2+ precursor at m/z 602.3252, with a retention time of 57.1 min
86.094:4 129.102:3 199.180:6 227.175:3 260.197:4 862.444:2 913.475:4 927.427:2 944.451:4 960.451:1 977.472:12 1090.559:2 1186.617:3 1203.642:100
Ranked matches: {"LLDNNM[Oxidation]NIKI": "fairly high, 90%"}
PTMs: oxidation on M6
Formula: C51H90N14O17S
Mass error: +2.4 ppm
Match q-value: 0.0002
From protein: Serine/threonine-protein kinase SIK2 (SIK2, Q9H0K1)
Position in protein: 149-158
Precursor neutral mass: 1202.636 Da
Matched peaks: a2 at 199.180, b2 at 227.175, y2 at 260.197, y7 at 862.444, y8-CH4SO at 913.475, b8-NH3 at 927.427, b8 at 944.451, y8-NH3 at 960.451, y8 at 977.472, y9 at 1090.559, prec at 1203.642

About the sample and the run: The sample material stems from Homo sapiens. Experimental condition: run type: fraction series; strain: SK-N-MC expressing HLA-A*02:01; material: cells; health: Ewing sarcoma; treatment: untreated; extract: HLA class I peptides (bb7.2 immunoprecipitation); fraction: 4. No enzymatic digestion preceded the measurement of these peptides. Instrument: Orbitrap Fusion.